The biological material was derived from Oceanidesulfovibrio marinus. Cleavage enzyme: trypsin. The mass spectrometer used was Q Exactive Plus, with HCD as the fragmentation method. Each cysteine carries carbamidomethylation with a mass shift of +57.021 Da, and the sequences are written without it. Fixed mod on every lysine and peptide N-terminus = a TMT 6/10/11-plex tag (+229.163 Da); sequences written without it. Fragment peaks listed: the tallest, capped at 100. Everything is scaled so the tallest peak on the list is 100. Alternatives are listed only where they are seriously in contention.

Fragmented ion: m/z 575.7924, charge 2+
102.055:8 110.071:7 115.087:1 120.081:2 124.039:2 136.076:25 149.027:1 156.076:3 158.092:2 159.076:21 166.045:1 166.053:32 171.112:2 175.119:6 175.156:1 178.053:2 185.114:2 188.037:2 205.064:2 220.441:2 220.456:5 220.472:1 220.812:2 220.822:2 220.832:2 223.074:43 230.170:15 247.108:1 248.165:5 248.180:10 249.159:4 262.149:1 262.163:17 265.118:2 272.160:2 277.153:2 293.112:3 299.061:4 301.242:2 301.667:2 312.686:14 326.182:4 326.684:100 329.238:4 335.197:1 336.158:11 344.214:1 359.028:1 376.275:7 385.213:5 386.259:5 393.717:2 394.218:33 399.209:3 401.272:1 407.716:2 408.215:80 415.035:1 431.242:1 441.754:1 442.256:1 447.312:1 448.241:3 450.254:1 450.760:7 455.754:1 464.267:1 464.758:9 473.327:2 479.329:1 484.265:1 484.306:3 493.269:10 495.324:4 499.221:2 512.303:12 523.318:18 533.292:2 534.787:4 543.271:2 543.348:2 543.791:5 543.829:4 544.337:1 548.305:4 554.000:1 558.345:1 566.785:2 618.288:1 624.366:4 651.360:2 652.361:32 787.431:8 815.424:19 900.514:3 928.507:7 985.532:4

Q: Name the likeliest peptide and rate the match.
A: VGHEYLGM[Oxidation]
Assignment confidence: 99%

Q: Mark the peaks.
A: 326.68 b(4)(2+) | 408.22 b(5)(2+) | 223.07 y(2) | 166.05 y(1) | 652.36 b(4) | 136.08 Y immonium | 159.08 y(2)-CH4SO | 815.42 b(5) | 523.32 b(3) | 230.17 intact tag | 336.16 y(3) | 493.27 b(7)(2+) | 464.76 b(6)(2+) | 102.06 E immonium | 787.43 a(5) | 110.07 H immonium | 928.51 b(6) | 386.26 b(2) | 543.79 parent-CH4SO(2+) | 495.32 a(3) | 624.37 a(4) | 985.53 b(7) | 249.16 int. YL-CO | 329.24 b(1) | 399.21 b(5)-H2O(2+) | 900.51 a(6) | 293.11 int. EY | 272.16 y(3)-CH4SO | 205.06 y(2)-H2O | 171.11 int. LG | 265.12 int. EY-CO | 301.24 a(1) | 566.79 parent-H2O(2+) | 277.15 int. YL | 499.22 y(4) | 484.27 b(7)-H2O(2+) | 455.75 b(6)-H2O(2+)

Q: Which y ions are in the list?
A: y1, y2, y3 and y4.

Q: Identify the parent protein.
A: Sulfurtransferase TusA family protein (DQK91_16360, A0A6P1ZDI1), residues 62 to 69.

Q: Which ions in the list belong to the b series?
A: b1, b2, b3, b4, b5, b6 and b7.